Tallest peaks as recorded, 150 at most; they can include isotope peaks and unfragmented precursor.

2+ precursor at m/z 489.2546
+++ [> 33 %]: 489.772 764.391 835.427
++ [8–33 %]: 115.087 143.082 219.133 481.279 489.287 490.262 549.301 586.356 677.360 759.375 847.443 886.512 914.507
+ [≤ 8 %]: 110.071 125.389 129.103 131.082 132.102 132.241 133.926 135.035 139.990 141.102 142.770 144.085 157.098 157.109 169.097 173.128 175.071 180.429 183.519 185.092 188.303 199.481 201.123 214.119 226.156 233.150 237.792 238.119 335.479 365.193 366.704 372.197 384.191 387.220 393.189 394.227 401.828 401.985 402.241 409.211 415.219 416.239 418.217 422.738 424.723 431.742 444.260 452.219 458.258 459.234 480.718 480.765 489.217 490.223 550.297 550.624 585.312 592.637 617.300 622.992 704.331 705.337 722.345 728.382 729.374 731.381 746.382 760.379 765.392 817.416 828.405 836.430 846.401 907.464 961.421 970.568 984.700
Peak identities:
- y1, 132.10
- y2, 219.13
- y5, 549.30
- y6, 677.36
- y7, 764.39
- y8, 835.43
- y8^2, 418.22
- b2, 143.08
- b3, 214.12
- b6, 585.31
- b8, 759.38
- b9, 846.40
- y2-H2O, 201.12
- y7-H2O, 746.38
- y8-H2O, 817.42
- y8-H2O^2, 409.21
- a2, 115.09
- a8, 731.38
- SS internal, 175.07
- SQR internal, 372.20
- SQRS internal, 459.23
- b2 iso1, 144.09
- b8 iso1, 760.38
- y7 iso1, 765.39
- y8 iso1, 836.43
Putative peptide: AAASQRSSSL, probability 0.99
Theoretical neutral mass: 976.4938 Da | Precursor neutral mass: 976.495 Da

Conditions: The sample was obtained from Homo sapiens. The sample: material: primary tumor tissue (colon); clinical group: colorectal adenocarcinoma; extract: HLA class I peptides (W6/32 immunoprecipitation). Note that the peptides were measured with no protease digestion. The peptides were measured on Orbitrap Ascend.